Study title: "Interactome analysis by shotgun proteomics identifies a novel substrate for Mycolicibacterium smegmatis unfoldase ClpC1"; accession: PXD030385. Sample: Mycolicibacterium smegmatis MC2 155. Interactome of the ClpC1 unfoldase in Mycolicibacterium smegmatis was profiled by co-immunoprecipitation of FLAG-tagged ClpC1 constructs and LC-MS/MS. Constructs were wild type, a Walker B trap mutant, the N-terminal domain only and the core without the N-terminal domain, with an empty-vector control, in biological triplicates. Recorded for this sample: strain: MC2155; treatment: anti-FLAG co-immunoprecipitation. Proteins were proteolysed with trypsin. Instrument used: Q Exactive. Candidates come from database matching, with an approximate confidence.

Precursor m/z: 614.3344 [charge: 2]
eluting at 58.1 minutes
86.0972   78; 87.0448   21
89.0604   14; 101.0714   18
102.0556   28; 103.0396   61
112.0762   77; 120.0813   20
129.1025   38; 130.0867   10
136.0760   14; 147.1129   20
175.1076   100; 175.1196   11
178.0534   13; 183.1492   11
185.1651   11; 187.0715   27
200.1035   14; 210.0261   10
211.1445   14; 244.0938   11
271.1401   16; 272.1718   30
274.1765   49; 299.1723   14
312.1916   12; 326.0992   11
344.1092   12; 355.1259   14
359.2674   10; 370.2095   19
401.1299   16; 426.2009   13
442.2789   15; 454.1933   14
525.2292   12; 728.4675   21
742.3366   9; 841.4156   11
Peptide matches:
1. (fo)-EGEGVAAQVLVK, less likely, 30%
Neutral mass: 1226.654 Da
Annotation:
86.0972  imm(L/I)
101.0714  imm(Q)
102.0556  imm(E)
129.1025  y1-H2O+
130.0867  y1-NH3+
147.1129  y1+
187.0715  a2+
244.0938  internal GEG
271.1401  internal AAQ
299.1723  internal AQV
326.0992  b3-H2O+
344.1092  b3+
359.2674  y3+
370.2095  internal VAAQ
401.1299  b4+
728.4675  y7+